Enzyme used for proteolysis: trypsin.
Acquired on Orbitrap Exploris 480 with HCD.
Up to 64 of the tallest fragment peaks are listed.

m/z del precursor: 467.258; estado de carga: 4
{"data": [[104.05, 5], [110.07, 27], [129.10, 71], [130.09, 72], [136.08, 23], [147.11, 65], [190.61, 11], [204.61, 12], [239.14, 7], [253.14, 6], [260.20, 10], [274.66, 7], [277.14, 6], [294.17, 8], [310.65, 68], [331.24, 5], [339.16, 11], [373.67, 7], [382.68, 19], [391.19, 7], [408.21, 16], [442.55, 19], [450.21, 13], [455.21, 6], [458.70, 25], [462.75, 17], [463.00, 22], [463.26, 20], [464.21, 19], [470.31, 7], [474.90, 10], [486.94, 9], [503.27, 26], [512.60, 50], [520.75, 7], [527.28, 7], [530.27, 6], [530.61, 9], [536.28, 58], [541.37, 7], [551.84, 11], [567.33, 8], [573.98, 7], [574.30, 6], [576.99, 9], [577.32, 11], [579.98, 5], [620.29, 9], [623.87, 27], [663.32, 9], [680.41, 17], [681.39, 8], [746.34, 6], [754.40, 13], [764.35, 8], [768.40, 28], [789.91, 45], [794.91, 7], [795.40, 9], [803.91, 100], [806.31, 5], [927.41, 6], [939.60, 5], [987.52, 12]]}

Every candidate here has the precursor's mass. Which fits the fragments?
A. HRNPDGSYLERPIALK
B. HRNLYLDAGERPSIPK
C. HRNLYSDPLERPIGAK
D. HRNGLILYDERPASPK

A, peptide HRNPDGSYLERPIALK.

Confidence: 99%
Peak assignments:
110.07: Imm-H
129.10: y1-H2O
130.09: y1-NH3
136.08: Imm-Y
147.11: y1
204.61: b3^2+
253.14: b4^2+
260.20: y2
277.14: b2-NH3
294.17: b2
310.65: b5^2+
331.24: y3
339.16: b6^2+
373.67: b7-H2O^2+
382.68: b7^2+
391.19: b3-NH3
408.21: b3
442.55: b11^3+
455.21: b8-H2O^2+
462.75: parent-H2O^4+
463.00: parent-NH3^4+
463.26: parent-NH3^4+ isotope
464.21: b8^2+
470.31: y8^2+
474.90: b12^3+
486.94: y13^3+
512.60: b13^3+
520.75: b9^2+
536.28: b14^3+
541.37: y5
551.84: y9^2+
576.99: y15^3+
577.32: y15^3+ isotope
620.29: b5
623.87: y11^2+
663.32: b11^2+
681.39: y12^2+
746.34: b7-H2O
764.35: b7
768.40: b13^2+
794.91: b14-H2O^2+
795.40: b14-NH3^2+
803.91: b14^2+
927.41: b8
939.60: y8